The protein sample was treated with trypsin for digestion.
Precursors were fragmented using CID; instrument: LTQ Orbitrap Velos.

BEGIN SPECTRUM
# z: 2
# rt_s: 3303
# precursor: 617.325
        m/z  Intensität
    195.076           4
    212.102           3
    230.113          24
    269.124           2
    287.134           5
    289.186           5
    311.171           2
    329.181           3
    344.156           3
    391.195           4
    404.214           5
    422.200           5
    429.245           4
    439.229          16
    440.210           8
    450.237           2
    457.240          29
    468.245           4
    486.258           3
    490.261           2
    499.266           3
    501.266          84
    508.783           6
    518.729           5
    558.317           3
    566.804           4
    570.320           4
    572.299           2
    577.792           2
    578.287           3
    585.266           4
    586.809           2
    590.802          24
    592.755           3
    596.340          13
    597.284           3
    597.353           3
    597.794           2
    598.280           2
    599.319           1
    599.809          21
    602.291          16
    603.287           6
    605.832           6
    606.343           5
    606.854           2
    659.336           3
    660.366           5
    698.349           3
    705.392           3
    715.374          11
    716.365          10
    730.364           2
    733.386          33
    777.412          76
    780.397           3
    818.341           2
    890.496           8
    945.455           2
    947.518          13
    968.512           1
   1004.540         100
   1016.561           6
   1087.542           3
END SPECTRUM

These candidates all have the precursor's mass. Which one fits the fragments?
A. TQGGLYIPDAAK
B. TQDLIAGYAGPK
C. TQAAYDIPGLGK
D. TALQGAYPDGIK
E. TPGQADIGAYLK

The answer is A.

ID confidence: very strong
Interpreted peaks: b2-H2O+ = 212.102; b2+ = 230.113; b3-H2O+ = 269.124; b3+ = 287.134; y3+ = 289.186; b4+ = 344.156; internal-GGLY = 391.195; y4+ = 404.214; a5+ = 429.245; b5-H2O+ = 439.229; b5-NH3+ = 440.210; b5+ = 457.240; y5+ = 501.266; y11++ = 566.804; y6-H2O+ = 596.340; b6-H2O+ = 602.291; a7+ = 705.392; b7-H2O+ = 715.374; b7-NH3+ = 716.365; b7+ = 733.386; y7+ = 777.412; y8+ = 890.496; y9+ = 947.518; y10+ = 1004.540; b11+ = 1087.542